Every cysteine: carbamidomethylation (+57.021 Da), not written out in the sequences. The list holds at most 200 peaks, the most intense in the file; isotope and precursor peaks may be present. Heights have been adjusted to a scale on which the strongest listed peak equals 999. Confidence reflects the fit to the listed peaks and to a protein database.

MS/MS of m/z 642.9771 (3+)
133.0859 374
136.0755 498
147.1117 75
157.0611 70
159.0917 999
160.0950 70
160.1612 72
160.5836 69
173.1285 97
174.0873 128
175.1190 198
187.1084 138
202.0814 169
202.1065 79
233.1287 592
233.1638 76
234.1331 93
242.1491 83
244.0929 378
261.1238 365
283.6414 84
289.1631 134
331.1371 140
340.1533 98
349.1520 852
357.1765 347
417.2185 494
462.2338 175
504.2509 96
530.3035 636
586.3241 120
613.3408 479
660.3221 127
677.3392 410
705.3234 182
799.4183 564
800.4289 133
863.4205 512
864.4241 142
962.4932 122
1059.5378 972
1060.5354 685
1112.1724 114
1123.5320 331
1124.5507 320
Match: NSFLQDVPYWM[Oxidation]LQNR [0.99]
Elemental formula: C87H127N23O25S; Monoisotopic mass: 1925.9094 Da; Explained intensity: 84%; Backbone bonds with an ion: 11 of 14; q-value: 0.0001; Neutral mass: 1925.909 Da
What each peak is: y1 +R (175.12), y2 +N (289.16), y3 +Q (417.22), y4 +L (530.30), y5 +M[Oxidation] (677.34), y6 +W (863.42), y8 +PY (1123.53), b2 +NS (202.08), b3 +F (349.15), b4 +L (462.23), b6 +QD (705.32), y5-CH4SO (613.34), y5-NH3 (660.32), y6-CH4SO (799.42), y8-CH4SO (1059.54), b3-H2O (331.14), a2 (174.09), internal PY-CO (233.13), internal LQ (242.15), internal QD (244.09), internal PY (261.12), internal LQD (357.18), Y immonium (136.08), W immonium (159.09), W immonium 13C (160.10), internal PY-CO 13C (234.13), y6-CH4SO 13C (800.43), y6 13C (864.42), y8-CH4SO 13C (1060.54)

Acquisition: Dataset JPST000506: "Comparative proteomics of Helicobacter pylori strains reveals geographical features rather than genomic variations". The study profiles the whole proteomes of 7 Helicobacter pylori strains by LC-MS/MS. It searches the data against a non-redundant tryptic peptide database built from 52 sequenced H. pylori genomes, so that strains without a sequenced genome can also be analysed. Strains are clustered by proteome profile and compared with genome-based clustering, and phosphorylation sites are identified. The sample: organism: Helicobacter pylori. Enzymatic digestion was performed using trypsin.